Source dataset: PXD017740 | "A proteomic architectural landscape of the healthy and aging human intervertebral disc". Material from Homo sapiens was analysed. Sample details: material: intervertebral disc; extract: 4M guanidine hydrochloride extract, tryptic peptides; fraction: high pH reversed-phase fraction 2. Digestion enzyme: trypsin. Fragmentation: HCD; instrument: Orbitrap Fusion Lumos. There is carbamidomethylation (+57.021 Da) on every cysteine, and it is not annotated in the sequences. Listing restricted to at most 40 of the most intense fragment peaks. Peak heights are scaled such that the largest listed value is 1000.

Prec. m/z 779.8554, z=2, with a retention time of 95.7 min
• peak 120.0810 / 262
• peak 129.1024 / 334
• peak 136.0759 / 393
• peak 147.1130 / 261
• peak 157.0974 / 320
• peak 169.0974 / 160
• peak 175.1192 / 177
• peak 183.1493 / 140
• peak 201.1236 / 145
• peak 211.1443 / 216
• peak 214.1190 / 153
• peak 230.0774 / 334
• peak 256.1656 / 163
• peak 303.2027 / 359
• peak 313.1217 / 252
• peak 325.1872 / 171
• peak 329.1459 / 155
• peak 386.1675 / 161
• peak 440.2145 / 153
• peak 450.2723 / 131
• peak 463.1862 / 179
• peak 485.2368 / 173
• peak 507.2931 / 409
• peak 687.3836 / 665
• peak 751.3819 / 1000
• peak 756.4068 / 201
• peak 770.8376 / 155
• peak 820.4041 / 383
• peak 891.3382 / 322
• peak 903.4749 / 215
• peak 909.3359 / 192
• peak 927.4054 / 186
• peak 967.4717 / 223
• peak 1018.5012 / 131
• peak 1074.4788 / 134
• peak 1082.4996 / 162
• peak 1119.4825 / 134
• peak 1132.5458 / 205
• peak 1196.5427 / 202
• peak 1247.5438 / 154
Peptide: VGVNDFCP(ox)M(ox)GFGVK
Assignment confidence: uncertain
Precursor neutral mass: 1557.696 Da
Annotation: 120.0810 (imm(F)) | 129.1024 (a2) | 147.1130 (y1) | 157.0974 (b2) | 256.1656 (b3) | 303.2027 (y3) | 329.1459 (int(VND)) | 386.1675 (int(GVND)) | 450.2723 (y4) | 485.2368 (b5) | 507.2931 (y5) | 927.4054 (y8) | 1074.4788 (y9)